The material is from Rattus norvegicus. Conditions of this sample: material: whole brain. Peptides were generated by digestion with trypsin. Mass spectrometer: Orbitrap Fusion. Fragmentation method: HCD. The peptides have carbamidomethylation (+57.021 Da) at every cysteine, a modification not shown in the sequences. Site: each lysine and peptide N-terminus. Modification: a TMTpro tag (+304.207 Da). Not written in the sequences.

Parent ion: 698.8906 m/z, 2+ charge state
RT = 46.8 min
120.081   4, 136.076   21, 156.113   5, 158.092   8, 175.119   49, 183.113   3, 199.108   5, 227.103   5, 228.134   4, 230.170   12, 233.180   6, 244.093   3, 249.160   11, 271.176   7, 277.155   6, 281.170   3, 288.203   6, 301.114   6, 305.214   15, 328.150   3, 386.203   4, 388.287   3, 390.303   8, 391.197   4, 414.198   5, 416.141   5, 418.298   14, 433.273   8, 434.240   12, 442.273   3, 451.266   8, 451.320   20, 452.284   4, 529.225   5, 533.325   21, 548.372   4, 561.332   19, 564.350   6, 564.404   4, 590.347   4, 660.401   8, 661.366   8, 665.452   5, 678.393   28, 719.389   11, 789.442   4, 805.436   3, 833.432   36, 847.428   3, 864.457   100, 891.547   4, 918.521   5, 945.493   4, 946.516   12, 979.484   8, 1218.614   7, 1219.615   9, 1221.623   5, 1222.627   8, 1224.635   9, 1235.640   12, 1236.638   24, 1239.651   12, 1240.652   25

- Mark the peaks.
  175.119 -> y1+ +R | 288.203 -> y2+ +I | 451.266 -> y3+ +Y | 564.350 -> y4+ +I | 678.393 -> y5+ +N | 864.457 -> y7+ +GE | 979.484 -> y8+ +D | 418.298 -> b1+ +L | 533.325 -> b2+ +D | 590.347 -> b3+ +G | 719.389 -> b4+ +E | 833.432 -> b5+ +N | 946.516 -> b6+ +I | 158.092 -> y1-NH3+ | 271.176 -> y2-NH3+ | 434.240 -> y3-NH3+ | 661.366 -> y5-NH3+ | 847.428 -> y7-NH3+ | 390.303 -> a1+ | 805.436 -> a5+ | 918.521 -> a6+ | 228.134 -> NI internal | 244.093 -> EN internal | 249.160 -> IY-CO internal | 277.155 -> IY internal | 301.114 -> GEN internal | 391.197 -> NIY internal | 414.198 -> GENI internal | 416.141 -> DGEN internal | 136.076 -> immonium Y | 305.214 -> tag ion

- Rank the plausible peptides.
  LDGENIYIR
Confidence: high